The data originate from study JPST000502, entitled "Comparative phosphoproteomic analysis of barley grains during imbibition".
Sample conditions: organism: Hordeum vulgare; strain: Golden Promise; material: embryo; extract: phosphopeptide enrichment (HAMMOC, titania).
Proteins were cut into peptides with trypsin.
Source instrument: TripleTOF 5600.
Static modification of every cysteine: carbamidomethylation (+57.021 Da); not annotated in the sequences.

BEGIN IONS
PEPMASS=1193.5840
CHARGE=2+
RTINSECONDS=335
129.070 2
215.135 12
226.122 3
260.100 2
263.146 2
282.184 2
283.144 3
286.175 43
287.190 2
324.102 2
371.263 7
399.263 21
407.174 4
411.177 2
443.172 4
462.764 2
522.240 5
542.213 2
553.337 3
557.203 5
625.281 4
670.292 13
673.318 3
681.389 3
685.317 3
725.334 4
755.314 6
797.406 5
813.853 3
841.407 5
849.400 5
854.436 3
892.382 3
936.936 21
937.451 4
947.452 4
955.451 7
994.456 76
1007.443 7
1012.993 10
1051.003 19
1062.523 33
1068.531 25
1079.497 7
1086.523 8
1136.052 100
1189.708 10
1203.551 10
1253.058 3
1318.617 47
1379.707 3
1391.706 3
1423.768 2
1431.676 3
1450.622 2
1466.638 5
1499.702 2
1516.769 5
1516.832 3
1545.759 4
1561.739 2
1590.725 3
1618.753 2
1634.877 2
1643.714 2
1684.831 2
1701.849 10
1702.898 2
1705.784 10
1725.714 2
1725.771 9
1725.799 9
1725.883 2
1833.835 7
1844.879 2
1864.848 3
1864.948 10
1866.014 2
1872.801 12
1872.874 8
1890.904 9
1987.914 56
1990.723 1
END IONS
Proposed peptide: TLALPGQCNLPTIHGGAYCVFP (99%)
PTMs: only the fixed ones; Formula: C107H164N28O30S2; Calculated monoisotopic mass: 2385.1610 Da; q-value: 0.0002
Peaks accounted for: 1136.052 b21(2+); 994.456 y18(2+); 1987.914 y18; 1318.617 y12; 286.175 b3; 1062.523 b20(2+); 1068.531 b10; 936.936 y17-18(2+); 399.263 b4; 1051.003 y19(2+); 670.292 PGQCNL internal; 215.135 b2; 1701.849 b17; 1012.993 b19(2+); 1203.551 y11-18; 1705.784 y15; 1864.948 b18; 1872.874 y17-18; 1086.523 y20(2+); 371.263 a4; 955.451 b9; 1007.443 y9; 1833.835 y16; 1516.769 b14; 841.407 b8; 522.240 y4; 407.174 CVF internal; 443.172 PGQC internal; 937.451 b9-18; 1545.759 y14; 681.389 b7; 553.337 b6; 324.102 YC internal; 1684.831 b17-17